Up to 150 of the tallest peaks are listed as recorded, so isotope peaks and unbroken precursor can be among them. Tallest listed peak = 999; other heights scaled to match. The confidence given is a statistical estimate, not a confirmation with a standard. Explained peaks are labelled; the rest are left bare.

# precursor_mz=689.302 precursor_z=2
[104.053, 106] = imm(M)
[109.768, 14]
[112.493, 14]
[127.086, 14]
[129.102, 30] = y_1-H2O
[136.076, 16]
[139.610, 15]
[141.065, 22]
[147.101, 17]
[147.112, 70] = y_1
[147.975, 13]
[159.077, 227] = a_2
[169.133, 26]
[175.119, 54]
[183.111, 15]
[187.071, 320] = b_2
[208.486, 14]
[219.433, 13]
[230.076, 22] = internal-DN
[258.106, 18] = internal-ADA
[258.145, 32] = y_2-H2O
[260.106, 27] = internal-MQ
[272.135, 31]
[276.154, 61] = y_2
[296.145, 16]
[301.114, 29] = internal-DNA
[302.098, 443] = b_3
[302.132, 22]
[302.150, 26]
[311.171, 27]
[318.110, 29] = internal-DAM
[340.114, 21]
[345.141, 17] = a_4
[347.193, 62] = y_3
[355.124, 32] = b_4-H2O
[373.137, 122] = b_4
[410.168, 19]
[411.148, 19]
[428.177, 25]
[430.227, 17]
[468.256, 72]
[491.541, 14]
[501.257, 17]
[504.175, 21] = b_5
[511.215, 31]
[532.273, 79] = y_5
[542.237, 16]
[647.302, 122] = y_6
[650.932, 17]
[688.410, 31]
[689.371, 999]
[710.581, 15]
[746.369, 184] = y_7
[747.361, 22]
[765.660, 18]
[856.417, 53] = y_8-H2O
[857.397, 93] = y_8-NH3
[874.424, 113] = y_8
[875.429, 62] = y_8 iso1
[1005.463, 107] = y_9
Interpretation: DADAMQVDNAAEK
Match confidence: very high
Modified residues: none
Calculated mass: 1376.5878 Da
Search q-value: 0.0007
Order not shown by the fragments: D1-A2, N9-A10

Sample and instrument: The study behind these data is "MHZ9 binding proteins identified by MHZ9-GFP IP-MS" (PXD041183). The sample was taken from Oryza sativa. Conditions of this sample: material: etiolated seedlings; treatment: ethylene; dose: 10 μL/L; time: 8 h ethylene, 2-day-old seedlings; extract: GFP-Trap immunoprecipitation. Peptides were produced with trypsin as the protease. Source instrument: Q Exactive.